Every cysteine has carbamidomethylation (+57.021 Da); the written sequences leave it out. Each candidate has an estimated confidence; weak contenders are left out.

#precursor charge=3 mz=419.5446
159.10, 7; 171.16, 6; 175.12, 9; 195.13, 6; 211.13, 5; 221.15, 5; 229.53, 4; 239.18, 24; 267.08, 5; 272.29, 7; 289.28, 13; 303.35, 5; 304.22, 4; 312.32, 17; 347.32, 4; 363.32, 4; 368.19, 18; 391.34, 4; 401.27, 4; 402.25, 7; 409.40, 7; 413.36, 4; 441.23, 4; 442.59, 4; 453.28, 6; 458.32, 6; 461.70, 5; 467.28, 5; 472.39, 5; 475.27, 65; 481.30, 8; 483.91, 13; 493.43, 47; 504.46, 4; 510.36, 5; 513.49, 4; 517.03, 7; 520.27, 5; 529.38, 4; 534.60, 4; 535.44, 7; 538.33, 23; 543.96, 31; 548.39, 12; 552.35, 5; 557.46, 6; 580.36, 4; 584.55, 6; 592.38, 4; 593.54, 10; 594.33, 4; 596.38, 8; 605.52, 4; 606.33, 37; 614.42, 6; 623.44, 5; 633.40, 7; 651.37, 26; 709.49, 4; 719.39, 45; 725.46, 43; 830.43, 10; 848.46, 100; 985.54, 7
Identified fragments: 175.12 is y1, 289.28 is y2, 475.27 is y3, 606.33 is y4, 719.39 is y5, 848.46 is y6, 985.54 is y7, 493.43 is y7²⁺, 543.96 is y8²⁺, 593.54 is y9²⁺, 171.16 is b2, 272.29 is b3, 409.40 is b4, 538.33 is b5, 651.37 is b6, 830.43 is y6-H2O, 520.27 is b5-H2O, 633.40 is b6-H2O, 159.10 is Imm-W
Putative IDs: {"AVTHELMWNR": "99%"}
Molecular formula: C55H85N17O15S
Calculated monoisotopic mass: 1255.6132 Da
Precursor error: -1.0 ppm
Share of listed intensity explained: 59%
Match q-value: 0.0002
Precursor neutral mass: 1255.612 Da
Residues whose order the peaks leave open: none

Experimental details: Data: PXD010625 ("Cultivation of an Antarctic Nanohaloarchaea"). The sample: run type: fraction series; organism: Candidatus Nanohaloarchaeum antarcticus with Halorubrum lacusprofundi (enrichment co-culture); material: cells (whole cell protein extract); extract: SDS-PAGE gel slice, in-gel trypsin digest; fraction: gel slice 52-95 kDa. The enzyme used for digestion was trypsin. Acquisition instrument: Orbitrap Fusion Lumos. Fragment m/z values are accurate only to about 0.5.